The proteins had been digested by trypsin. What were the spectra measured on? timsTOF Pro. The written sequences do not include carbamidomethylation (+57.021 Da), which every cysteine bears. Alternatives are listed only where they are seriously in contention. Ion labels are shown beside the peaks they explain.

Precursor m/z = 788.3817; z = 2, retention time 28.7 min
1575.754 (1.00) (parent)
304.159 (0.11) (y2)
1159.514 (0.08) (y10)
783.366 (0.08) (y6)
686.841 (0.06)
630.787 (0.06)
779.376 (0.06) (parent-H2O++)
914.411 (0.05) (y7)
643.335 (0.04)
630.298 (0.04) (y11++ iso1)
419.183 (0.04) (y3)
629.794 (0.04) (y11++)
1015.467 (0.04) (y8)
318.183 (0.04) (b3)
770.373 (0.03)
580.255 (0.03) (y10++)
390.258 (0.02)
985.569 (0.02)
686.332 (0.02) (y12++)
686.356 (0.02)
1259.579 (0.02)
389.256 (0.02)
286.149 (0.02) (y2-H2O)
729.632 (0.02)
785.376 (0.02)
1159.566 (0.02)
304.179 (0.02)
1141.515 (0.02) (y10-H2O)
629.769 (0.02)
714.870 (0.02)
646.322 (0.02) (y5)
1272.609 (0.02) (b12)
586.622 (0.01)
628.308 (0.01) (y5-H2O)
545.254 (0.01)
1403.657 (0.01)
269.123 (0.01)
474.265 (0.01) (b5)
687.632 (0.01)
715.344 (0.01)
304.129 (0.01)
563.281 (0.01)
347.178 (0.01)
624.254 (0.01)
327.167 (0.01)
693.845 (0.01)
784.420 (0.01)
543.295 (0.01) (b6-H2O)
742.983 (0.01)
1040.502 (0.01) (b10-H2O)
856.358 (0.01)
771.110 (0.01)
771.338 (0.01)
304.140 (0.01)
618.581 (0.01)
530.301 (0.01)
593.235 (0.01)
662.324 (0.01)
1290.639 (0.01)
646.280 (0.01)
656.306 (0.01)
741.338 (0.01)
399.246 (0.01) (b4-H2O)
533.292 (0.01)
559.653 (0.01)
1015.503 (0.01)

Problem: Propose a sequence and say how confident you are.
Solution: FGLVGSTMHQVDER
Conf.: confident

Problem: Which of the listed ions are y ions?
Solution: y2, y3, y5, y6, y7, y8, y10, y11 and y12.